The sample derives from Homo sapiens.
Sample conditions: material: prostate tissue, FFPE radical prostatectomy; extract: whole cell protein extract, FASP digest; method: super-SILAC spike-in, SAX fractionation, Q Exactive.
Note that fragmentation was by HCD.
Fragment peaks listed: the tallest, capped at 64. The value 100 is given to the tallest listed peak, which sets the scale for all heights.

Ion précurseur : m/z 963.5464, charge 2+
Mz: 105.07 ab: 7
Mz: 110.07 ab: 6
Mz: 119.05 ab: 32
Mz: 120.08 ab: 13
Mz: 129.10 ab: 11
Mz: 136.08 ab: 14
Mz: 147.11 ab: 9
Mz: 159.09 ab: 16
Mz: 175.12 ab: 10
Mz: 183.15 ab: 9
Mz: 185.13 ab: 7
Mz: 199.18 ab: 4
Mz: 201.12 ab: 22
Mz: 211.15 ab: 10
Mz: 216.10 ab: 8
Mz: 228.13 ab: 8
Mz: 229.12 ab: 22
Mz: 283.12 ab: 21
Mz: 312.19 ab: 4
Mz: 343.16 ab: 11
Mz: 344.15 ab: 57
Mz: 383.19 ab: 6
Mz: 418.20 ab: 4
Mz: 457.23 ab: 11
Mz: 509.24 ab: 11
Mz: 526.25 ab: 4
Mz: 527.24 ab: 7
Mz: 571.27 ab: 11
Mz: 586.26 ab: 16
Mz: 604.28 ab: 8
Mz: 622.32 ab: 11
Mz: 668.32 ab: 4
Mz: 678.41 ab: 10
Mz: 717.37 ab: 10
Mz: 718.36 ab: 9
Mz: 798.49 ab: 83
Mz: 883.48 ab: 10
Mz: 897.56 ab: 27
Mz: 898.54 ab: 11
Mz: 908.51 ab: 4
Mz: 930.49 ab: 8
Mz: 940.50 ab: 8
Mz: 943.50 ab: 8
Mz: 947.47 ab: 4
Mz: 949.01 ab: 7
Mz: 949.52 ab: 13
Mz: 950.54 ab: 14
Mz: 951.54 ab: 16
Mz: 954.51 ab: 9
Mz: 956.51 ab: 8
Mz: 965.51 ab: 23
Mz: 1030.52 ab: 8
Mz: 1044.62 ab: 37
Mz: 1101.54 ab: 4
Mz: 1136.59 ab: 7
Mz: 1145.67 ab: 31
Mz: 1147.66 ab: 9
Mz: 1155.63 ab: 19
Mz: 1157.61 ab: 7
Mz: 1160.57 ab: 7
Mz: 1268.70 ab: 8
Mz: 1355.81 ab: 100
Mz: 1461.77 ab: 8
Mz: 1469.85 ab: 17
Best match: DLDLNPLTFVPAIASAIR (confidence 0.90)
Elemental formula: C88H144N22O26; Bond coverage: 10 of 17; Source protein: SWI/SNF-related matrix-associated actin-dependent regulator of chromatin subfamily B member 1 (SMARCB1, Q12824); Location: 225-242; Observed mass: 1925.078 Da
What each peak is: {"imm F": 120.08, "y1": 175.12, "PL-CO internal": 183.15, "AI internal": 185.13, "a2": 201.12, "PL internal": 211.15, "LN internal": 228.13, "b2": 229.12, "PLT internal": 312.19, "DLN internal": 343.16, "b3": 344.15, "b4": 457.23, "b5": 571.27, "b6": 668.32, "y13^2": 678.41, "y8": 798.49, "y9": 897.56, "y10": 1044.62, "y11": 1145.67, "y13": 1355.81, "y14": 1469.85}